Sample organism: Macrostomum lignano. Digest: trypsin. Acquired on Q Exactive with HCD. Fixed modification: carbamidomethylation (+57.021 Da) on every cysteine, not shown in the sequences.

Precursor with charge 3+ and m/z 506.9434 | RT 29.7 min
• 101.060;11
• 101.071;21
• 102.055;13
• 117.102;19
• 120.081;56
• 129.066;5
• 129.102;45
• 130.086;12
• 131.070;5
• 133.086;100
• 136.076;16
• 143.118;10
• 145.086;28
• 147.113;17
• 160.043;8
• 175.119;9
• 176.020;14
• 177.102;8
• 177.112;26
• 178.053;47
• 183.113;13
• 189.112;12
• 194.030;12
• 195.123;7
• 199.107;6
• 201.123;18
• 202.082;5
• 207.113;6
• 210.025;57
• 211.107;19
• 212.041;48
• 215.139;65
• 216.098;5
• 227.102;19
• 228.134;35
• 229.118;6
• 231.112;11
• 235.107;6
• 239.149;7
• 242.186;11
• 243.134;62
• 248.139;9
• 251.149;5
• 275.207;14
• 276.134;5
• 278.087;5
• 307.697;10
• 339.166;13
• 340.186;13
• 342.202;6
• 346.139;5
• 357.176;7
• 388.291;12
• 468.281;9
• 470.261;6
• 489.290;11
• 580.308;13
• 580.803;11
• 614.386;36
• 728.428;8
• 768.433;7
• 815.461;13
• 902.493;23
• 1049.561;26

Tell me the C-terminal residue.
Lysine, written K.

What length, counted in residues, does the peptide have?
The peptide has 13 residues.

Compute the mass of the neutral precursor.
Computed: 1517.808 Da. Method: (m/z − 1.00728) × 3.

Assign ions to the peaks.
147.113 [y1], 275.207 [y2], 388.291 [y3], 614.386 [y5], 307.697 [y5++], 728.428 [y6], 815.461 [y7], 902.493 [y8], 1049.561 [y9], 243.134 [b2], 342.202 [b3], 470.261 [b4], 129.102 [y1-H2O], 130.086 [y1-NH3], 580.308 [y10-H2O++], 580.803 [y10-NH3++], 215.139 [a2], 339.166 [EVQ-H2O internal], 340.186 [PEL internal], 357.176 [EVQ internal], 468.281 [PELK internal], 101.071 [Q immonium], 102.055 [E immonium], 120.081 [F immonium]

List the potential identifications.
#1 IEVQFSSNPELKK, probability 0.99

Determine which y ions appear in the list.
y1, y2, y3, y5, y6, y7, y8 and y9.

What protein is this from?
VWFD domain-containing protein (BOX15_Mlig008746g5, A0A267G4B8), residues 1310 to 1322 (not unique: other genes encoding it, 2).